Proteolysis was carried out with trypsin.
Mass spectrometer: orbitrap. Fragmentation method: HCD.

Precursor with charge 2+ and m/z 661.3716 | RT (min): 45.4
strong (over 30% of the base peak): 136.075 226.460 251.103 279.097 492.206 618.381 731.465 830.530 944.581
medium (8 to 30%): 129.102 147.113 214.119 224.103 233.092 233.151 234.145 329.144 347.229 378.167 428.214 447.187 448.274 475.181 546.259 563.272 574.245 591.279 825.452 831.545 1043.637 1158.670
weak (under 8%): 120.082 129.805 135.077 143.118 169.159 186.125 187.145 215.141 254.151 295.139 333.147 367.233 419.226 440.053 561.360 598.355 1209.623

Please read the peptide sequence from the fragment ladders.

Precursor at m/z 661.3716 and 2+, hence neutral mass 1320.729 Da.

y-ion ladder, read starting at the C-terminus, from H2O plus a proton (19.018):
y1 147.113: +128.095 = K
y2 234.145: +87.032 = S
y3 347.229: +113.084 = L/I
y4 448.274: +101.045 = T
y5 561.360: +113.086 = L/I
y6 618.381: +57.021 = G
y7 731.465: +113.084 = L/I
y8 830.530: +99.065 = V
y9 944.581: +114.051 = N
y10 1043.637: +99.056 = V
y11 1158.670: +115.033 = D
Subtract the last y ion from the whole peptide (MH+): 163.07 = Y

b series | from N-terminus | start H+ (1.007):
b2 279.097: +278.090 = maybe D + Y, or F + M, or M + M(+15.99); order not shown
b3 378.167: +99.070 = V
b4 492.206: +114.039 = N
b5 591.279: +99.073 = V

The matched sequence, YDVNVIGITLSK, has a theoretical mass of 1320.729 Da. These steps cannot tell L from I.

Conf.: 0.99
Peaks accounted for: y1-H2O+ 129.102 | imm. Y 136.075 | y1+ 147.113 | internal VN-CO 186.125 | internal IT-CO 187.145 | internal VN 214.119 | internal IT 215.141 | y2+ 234.145 | a2+ 251.103 | b2+ 279.097 | internal DVN 329.144 | y3+ 347.229 | b3+ 378.167 | internal DVNV 428.214 | y4+ 448.274 | b4-NH3+ 475.181 | b4+ 492.206 | y5+ 561.360 | b5-NH3+ 574.245 | b5+ 591.279 | y6+ 618.381 | y7+ 731.465 | y8+ 830.530 | y9+ 944.581 | y10+ 1043.637 | y11+ 1158.670